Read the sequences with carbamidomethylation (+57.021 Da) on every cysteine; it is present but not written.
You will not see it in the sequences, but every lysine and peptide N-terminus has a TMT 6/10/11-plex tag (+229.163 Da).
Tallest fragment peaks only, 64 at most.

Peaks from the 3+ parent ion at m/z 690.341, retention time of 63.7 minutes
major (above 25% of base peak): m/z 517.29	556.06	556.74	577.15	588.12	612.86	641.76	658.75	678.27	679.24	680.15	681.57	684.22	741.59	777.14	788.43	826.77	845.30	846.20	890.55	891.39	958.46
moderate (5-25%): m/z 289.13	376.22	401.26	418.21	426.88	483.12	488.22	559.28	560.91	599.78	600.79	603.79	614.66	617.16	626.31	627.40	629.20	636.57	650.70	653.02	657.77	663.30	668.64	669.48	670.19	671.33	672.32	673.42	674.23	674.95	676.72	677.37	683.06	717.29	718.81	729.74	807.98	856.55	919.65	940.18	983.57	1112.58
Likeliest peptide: HDEN(deam)GSLQLGAEAVEGGR
Confidence: probable, 90%
Not ruled out: -
Modified residues: deamidation on N4
Intensity explained: 48%
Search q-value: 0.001
From protein: E3 ubiquitin-protein ligase Praja-2 (Pja2, Q80U04)
Residues: 174-191
Protein's organism: Mus musculus
Measured neutral mass: 2068.001 Da
Fragment assignments: 612.86 b9 2+, 641.76 b10 2+, 777.14 b13 2+, 741.59 b12 2+, 845.30 y9, 826.77 b14 2+, 891.39 b15 2+, 556.74 b8 2+, 517.29 y5, 846.20 y9 iso1, 958.46 y10, 788.43 y8, 418.21 y4, 672.32 y14 2+, 717.29 y7, 289.13 y3, 983.57 b7, 919.65 b16 2+, 603.79 b9-H2O 2+, 600.79 y12 2+

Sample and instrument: Species listed for the study: Homo sapiens and Mus musculus. Recorded for this sample: material: hippocampus; tmt channels: Ubqln2 knockout and wild type littermates mixed; method: TMT10-plex SPS-MS3, Orbitrap Fusion; fraction: 4. Digestion enzyme: trypsin. Fragmentation was carried out by CID. Low-resolution MS/MS; allow 0.5 m/z on fragment masses.